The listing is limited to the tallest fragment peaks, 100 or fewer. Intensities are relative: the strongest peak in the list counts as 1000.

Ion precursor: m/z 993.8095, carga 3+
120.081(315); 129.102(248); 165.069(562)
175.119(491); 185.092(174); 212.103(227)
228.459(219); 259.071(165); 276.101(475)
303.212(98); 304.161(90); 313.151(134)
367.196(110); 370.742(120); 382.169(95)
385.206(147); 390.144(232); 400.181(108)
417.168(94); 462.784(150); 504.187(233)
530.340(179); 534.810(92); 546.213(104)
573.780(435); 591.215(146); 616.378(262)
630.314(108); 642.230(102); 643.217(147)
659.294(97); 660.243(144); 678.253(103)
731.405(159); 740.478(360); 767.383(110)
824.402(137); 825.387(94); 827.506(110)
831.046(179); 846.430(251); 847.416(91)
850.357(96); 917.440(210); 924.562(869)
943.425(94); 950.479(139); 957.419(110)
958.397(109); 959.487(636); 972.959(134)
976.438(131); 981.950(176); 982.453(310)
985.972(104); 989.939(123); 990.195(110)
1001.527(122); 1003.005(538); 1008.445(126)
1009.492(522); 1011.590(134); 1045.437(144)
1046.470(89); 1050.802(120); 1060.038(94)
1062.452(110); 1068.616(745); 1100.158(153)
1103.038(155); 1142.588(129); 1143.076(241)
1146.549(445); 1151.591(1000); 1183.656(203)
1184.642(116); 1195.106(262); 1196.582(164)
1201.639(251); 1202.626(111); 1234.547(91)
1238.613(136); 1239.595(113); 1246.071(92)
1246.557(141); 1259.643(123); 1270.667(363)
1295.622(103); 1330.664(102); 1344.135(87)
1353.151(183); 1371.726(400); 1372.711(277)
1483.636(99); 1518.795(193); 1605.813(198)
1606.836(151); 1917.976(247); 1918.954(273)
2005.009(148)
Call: M(+15.99)QNNSSPSISPNTSFTSDGSPSPLGGIKR (99%)
PTMs: oxidation on M1
Calculated mass: 2978.4040 Da
Precursor error: +0.9 ppm
Matched intensity: 55%
Bond coverage: 20 of 28
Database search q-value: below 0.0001
Measured neutral mass: 2978.407 Da
Order not fixed by the main ion series: M1-Q2, P7-I9, P11-T13, P23-L24, G25-I27
Peak annotations: 175.119 = y(1); 303.212 = y(2); 530.340 = y(5); 740.478 = y(7); 370.742 = y(7)^2+; 827.506 = y(8); 924.562 = y(9); 462.784 = y(9)^2+; 1011.590 = y(10); 1068.616 = y(11); 534.810 = y(11)^2+; 1183.656 = y(12); 1270.667 = y(13); 1371.726 = y(14); 1518.795 = y(15); 1605.813 = y(16); 1917.976 = y(19); 959.487 = y(19)^2+; 2005.009 = y(20); 1003.005 = y(20)^2+; 1151.591 = y(23)^2+; 1195.106 = y(24)^2+; 1238.613 = y(25)^2+; 1295.622 = y(26)^2+; 276.101 = b(2); 390.144 = b(3); 504.187 = b(4); 591.215 = b(5); 678.253 = b(6); 1062.452 = b(10); 950.479 = y(19)-18^2+; 1142.588 = y(23)-18^2+; 1143.076 = y(23)-17^2+; 1344.135 = y(27)-17^2+; 212.103 = b(2)-64; 259.071 = b(2)-17; 660.243 = b(6)-18; 957.419 = b(9)-18; 958.397 = b(9)-17; 1045.437 = b(10)-17; 185.092 = internal-SP; 313.151 = internal-PNT; 385.206 = internal-SPSI; 400.181 = internal-SPNT; 120.081 = F immonium

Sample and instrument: Taxonomy: Homo sapiens. Recorded for this sample: strain: HEK-293T; material: nuclear extract; extract: mNeonGreen-Trap immunoprecipitation. The peptides come from proteins digested with trypsin. MS2 spectra: HCD, acquired on Orbitrap Exploris 480.